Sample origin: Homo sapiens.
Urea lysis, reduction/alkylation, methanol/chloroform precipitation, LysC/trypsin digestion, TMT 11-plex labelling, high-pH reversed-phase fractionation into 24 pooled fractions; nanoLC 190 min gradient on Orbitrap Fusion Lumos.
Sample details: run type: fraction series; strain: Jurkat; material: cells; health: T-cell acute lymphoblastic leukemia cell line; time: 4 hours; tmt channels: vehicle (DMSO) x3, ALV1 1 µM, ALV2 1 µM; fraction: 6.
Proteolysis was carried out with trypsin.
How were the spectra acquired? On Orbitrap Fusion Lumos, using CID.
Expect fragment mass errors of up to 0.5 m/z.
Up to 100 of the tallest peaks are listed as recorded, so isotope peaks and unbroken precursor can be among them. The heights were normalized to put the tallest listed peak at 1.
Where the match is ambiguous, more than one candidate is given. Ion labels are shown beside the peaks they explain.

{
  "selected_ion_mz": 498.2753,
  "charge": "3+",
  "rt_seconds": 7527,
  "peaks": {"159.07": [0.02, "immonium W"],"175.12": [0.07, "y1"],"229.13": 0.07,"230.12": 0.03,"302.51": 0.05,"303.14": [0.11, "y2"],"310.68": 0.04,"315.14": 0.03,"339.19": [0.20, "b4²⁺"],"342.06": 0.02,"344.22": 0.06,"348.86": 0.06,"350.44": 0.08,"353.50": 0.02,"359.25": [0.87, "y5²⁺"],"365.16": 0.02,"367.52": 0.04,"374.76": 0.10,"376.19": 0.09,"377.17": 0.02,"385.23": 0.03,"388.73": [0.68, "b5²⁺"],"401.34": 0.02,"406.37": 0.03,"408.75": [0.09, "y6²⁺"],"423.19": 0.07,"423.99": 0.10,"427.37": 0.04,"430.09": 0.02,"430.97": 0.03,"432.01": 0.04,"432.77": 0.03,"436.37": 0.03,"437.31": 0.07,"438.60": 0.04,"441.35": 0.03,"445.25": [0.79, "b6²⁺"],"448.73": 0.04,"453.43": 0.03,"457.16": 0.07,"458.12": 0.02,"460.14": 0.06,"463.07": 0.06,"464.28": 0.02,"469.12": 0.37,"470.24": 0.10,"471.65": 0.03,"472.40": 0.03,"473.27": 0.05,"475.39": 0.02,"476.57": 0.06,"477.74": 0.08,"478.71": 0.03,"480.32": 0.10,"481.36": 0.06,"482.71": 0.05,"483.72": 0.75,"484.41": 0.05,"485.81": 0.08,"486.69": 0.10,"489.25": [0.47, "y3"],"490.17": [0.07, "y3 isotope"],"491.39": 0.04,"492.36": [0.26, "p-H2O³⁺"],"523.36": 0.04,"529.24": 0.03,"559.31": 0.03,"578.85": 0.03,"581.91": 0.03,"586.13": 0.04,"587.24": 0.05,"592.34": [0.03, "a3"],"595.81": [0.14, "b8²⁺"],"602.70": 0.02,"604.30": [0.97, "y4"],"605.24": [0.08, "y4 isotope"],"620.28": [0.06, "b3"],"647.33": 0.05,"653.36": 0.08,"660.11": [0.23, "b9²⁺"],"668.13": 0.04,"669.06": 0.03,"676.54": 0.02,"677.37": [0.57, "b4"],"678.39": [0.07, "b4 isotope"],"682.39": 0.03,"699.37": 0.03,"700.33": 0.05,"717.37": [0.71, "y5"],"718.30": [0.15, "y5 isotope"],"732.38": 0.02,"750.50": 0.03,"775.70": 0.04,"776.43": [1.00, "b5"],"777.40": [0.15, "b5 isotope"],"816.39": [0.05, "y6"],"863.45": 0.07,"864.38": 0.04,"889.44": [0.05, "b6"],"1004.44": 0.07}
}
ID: (+229.16)-INYGVLDWQR - almost certain
Modified residues: a TMT 6/10/11-plex tag on the N-terminus
Molecular formula: C66[13C]4H106N17[15N]O18
Precursor error: +0.2 ppm
Cleavages seen: 7 of 9
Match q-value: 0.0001
Protein: DNA polymerase epsilon catalytic subunit A (POLE, Q07864)
Species: Homo sapiens
Observed mass: 1491.804 Da